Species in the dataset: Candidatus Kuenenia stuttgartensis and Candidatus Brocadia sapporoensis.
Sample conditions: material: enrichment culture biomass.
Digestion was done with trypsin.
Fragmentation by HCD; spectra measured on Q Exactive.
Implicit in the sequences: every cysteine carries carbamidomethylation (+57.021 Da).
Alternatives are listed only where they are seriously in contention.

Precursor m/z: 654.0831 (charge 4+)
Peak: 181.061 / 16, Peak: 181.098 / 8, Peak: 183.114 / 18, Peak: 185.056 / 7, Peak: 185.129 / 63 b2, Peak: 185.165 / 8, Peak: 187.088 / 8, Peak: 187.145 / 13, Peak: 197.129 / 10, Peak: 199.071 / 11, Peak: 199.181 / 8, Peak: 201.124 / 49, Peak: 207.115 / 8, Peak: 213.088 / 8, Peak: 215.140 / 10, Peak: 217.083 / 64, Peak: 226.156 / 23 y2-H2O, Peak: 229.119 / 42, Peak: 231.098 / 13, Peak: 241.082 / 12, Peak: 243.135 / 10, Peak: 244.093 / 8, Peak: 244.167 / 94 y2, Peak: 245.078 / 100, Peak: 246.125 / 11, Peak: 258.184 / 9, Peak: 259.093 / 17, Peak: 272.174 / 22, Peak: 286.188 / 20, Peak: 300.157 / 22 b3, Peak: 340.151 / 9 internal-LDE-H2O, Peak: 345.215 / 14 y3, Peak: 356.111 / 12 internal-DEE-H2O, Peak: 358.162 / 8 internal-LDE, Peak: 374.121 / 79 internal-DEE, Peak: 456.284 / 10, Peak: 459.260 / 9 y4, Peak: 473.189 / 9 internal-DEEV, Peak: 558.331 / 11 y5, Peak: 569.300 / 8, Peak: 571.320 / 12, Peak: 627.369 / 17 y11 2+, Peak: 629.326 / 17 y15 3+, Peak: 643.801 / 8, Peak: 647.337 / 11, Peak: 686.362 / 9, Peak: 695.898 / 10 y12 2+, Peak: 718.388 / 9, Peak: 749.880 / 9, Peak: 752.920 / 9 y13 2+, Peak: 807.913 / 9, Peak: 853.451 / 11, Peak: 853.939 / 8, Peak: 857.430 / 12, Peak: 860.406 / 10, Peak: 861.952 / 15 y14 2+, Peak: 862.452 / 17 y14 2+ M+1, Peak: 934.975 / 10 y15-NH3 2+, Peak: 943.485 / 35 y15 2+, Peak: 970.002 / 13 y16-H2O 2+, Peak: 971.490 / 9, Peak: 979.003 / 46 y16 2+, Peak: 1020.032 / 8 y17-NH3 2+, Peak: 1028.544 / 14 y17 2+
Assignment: ALDEEVAYW[Dioxidation]NHSERPLIVNTPK, probability 90%
Modifications: dioxidation on W9
Formula: C116H177N31O38
Calculated mass: 2612.2871 Da
Mass error: +6.2 ppm
Intensity explained: 46%
Bond coverage: 13 of 21
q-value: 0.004
Order taken from the database: A1-L2, S12-I17, P21-K22